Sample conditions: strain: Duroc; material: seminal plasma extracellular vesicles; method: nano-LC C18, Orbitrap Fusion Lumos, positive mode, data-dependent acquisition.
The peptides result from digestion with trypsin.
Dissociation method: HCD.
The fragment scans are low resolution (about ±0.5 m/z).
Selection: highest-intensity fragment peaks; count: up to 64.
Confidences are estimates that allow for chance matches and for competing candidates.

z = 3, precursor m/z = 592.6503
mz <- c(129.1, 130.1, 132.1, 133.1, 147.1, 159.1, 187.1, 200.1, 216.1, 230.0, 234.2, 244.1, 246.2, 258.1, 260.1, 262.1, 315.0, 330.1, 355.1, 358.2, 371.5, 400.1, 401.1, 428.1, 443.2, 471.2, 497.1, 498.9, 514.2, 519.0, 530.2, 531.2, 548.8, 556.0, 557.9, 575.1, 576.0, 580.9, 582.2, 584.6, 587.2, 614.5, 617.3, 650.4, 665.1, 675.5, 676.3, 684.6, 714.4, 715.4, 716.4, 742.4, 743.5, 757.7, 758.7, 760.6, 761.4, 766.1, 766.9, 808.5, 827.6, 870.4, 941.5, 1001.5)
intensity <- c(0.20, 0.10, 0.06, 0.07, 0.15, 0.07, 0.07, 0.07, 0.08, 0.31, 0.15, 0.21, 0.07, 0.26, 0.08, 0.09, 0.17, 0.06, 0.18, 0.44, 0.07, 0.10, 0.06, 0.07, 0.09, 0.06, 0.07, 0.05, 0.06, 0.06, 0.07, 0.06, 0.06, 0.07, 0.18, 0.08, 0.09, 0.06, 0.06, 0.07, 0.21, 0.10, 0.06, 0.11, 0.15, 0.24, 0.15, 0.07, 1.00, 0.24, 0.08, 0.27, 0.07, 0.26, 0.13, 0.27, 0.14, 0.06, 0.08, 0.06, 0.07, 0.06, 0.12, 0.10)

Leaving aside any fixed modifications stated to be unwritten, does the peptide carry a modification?
Yes. Reportable: carbamidomethylation on C1.

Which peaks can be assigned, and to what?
{"133.1": "a1", "159.1": "imm(W)", "234.2": "a2", "244.1": "b2-H2O", "262.1": "b2", "614.5": "y10^2", "665.1": "y11^2", "742.4": "y6", "743.5": "y6 iso1", "808.5": "y13^2", "870.4": "y7", "1001.5": "y8"}

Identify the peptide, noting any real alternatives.
  C[+57.0215]TWTILMKPDQKVR (near certain, 99%)